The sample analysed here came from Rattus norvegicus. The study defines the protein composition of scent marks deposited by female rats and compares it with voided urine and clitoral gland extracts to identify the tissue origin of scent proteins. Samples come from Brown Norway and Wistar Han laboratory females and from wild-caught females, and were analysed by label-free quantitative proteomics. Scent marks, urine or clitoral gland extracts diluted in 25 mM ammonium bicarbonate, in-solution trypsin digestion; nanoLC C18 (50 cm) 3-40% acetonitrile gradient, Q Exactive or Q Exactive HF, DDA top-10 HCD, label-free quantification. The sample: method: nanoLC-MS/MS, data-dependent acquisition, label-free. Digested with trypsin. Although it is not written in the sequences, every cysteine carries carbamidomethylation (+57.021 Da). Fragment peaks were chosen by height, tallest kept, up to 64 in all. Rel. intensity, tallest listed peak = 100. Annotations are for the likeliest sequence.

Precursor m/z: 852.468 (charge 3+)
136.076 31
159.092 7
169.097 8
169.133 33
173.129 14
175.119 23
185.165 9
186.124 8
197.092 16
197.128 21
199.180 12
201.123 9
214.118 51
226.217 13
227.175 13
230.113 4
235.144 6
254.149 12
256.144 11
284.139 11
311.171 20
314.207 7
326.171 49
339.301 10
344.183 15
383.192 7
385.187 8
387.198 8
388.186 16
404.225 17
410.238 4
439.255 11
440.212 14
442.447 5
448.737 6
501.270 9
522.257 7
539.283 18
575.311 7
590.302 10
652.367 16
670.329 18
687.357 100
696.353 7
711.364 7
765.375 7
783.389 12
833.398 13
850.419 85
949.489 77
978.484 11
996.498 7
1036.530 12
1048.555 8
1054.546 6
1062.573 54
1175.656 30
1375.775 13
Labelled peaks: 136.076 [imm. Y]; 159.092 [imm. W]; 169.133 [internal-PV-28]; 173.129 [internal-SL-28]; 175.119 [y(1)]; 186.124 [a(2)]; 197.092 [b(2)-17]; 197.128 [internal-PV]; 199.180 [internal-LL-28]; 201.123 [internal-SL]; 214.118 [b(2)]; 227.175 [internal-LL]; 230.113 [internal-TQ]; 256.144 [internal-PW-28]; 284.139 [internal-PW]; 311.171 [b(3)]; 314.207 [internal-SLL]; 326.171 [internal-PVE]; 344.183 [y(5)(2+)]; 385.187 [internal-PWT]; 387.198 [y(3)-17]; 404.225 [y(3)]; 410.238 [b(4)]; 439.255 [internal-PVEI]; 440.212 [internal-NPVE]; 522.257 [b(5)-17]; 539.283 [b(5)]; 590.302 [y(4)]; 652.367 [b(6)]; 670.329 [y(5)-17]; 687.357 [y(5)]; 833.398 [y(6)-17]; 850.419 [y(6)]; 949.489 [y(7)]; 978.484 [b(10)-18]; 996.498 [b(10)]; 1062.573 [y(8)]; 1175.656 [y(9)]; 1375.775 [y(11)]
Putative peptide: VNPVEIGAESLASLLIVYPWTQR [firm]
Modifications: none; Formula: C118H187N29O34; Calculated monoisotopic mass: 2554.3795 Da; Matched intensity: 84%; Bond coverage: 15 of 22; Measured neutral mass: 2554.382 Da; Order not shown by the fragments: V1-N2, G7-S10, L11-A12, S13-L14, T21-Q22